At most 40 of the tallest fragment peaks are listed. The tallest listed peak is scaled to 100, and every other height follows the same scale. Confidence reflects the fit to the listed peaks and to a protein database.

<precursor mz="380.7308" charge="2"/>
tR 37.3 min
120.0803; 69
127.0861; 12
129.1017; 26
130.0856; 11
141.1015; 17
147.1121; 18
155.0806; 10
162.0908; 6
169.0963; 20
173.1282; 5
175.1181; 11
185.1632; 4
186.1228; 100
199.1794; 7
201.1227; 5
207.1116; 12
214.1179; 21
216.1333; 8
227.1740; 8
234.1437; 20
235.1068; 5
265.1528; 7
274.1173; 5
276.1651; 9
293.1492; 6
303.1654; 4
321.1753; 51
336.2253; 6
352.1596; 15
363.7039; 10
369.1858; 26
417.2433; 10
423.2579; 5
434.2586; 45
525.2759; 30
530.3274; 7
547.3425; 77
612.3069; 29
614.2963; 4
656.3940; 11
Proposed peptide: NVLLSSK
Confidence in the match: very strong
PTMs: none | Molecular formula: C33H61N9O11 | Calculated mass: 759.4491 Da | Share of listed intensity explained: 55% | Bond coverage: 5 of 6 | Protein's organism: Vibrio cholerae | Measured neutral mass: 759.447 Da | Order taken from the database: N1-V2
Matched peaks:
ion	m/z
y1	147.1121
y2	234.1437
y3	321.1753
y4	434.2586
y5	547.3425
b2	214.1179
y1-H2O	129.1017
y1-NH3	130.0856
y2-H2O	216.1333
y3-H2O	303.1654
b4-NH3	423.2579
a2	186.1228
LS-CO internal	173.1282
LL-CO internal	199.1794
LS internal	201.1227
LL internal	227.1740

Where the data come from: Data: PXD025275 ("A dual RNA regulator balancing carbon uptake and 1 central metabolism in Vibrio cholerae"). Organism of origin: Vibrio cholerae O1 biovar El Tor str. N16961. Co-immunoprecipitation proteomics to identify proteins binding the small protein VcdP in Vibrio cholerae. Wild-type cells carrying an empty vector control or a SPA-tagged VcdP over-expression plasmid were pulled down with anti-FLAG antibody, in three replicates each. Sample conditions: material: cell lysate immunoprecipitate; genotype: wild type with SPA-tagged vcdP over-expression plasmid; treatment: anti-FLAG pull-down; medium: LB; time: mid-log phase. Cleaved with trypsin. The instrument in this experiment was Q Exactive Plus; ions were fragmented by HCD.